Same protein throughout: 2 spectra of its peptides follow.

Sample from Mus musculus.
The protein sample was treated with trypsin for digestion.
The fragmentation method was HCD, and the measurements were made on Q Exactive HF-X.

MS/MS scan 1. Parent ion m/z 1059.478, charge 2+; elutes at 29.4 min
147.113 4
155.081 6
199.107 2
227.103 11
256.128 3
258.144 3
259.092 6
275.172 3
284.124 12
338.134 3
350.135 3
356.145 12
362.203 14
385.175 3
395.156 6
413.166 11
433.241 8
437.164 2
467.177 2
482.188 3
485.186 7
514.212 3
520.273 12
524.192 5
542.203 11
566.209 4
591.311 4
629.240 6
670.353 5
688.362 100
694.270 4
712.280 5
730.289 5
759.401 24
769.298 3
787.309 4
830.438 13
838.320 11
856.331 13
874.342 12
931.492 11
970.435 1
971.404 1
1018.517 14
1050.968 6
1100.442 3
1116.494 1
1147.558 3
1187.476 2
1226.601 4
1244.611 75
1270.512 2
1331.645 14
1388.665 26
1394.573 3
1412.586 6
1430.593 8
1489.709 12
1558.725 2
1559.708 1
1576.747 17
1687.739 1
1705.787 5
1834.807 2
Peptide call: GPEEESTGSPESTAAPASASQK
Confidence in the match: high
Identified fragments: 147.11 (y1); 275.17 (y2); 362.20 (y3); 433.24 (y4); 520.27 (y5); 591.31 (y6); 688.36 (y7); 759.40 (y8); 830.44 (y9); 931.49 (y10); 1018.52 (y11); 1147.56 (y12); 1244.61 (y13); 1331.65 (y14); 1388.67 (y15); 1489.71 (y16); 1576.75 (y17); 1705.79 (y18); 155.08 (b2); 284.12 (b3); 413.17 (b4); 629.24 (b6); 730.29 (b7); 787.31 (b8); 874.34 (b9); 971.40 (b10); 1100.44 (b11); 1187.48 (b12); 1430.59 (b15); 258.14 (y2-NH3); 670.35 (y7-H2O); 1226.60 (y13-H2O); 1558.73 (y17-H2O); 1559.71 (y17-NH3); 395.16 (b4-H2O); 712.28 (b7-H2O); 769.30 (b8-H2O); 856.33 (b9-H2O); 1270.51 (b13-H2O); 1412.59 (b15-H2O); 256.13 (a3); 1050.97 (precursor-NH3++); 199.11 (internal PE-CO); 227.10 (internal PE); 259.09 (internal EE); 338.13 (internal PEE-H2O); 356.15 (internal PEE); 485.19 (internal PEEE)

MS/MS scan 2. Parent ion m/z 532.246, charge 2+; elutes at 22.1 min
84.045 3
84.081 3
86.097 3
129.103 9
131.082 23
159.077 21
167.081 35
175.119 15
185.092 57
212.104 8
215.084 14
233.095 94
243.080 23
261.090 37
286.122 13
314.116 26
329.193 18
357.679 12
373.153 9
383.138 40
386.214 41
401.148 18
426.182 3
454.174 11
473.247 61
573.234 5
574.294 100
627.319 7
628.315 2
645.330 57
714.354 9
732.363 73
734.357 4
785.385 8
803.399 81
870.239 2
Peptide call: EMASATSGPGR
Confidence in the match: high
Identified fragments: 175.12 (y1); 329.19 (y3); 386.21 (y4); 473.25 (y5); 574.29 (y6); 645.33 (y7); 732.36 (y8); 803.40 (y9); 261.09 (b2); 627.32 (y7-H2O); 714.35 (y8-H2O); 357.68 (y8-H2O++); 785.39 (y9-H2O); 243.08 (b2-H2O); 314.12 (b3-H2O); 401.15 (b4-H2O); 573.23 (b6-H2O); 233.10 (a2); 131.08 (internal AS-CO); 159.08 (internal AS); 212.10 (internal GPG); 84.05 (imm(E-H2O))

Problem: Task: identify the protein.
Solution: Kinesin-like protein KIF22 (Kif22, Q3V300).

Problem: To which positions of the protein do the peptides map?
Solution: EMASATSGPGR (13-23), GPEEESTGSPESTAAPASASQK (399-420).

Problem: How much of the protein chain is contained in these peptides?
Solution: 33 of 660 residues (5%).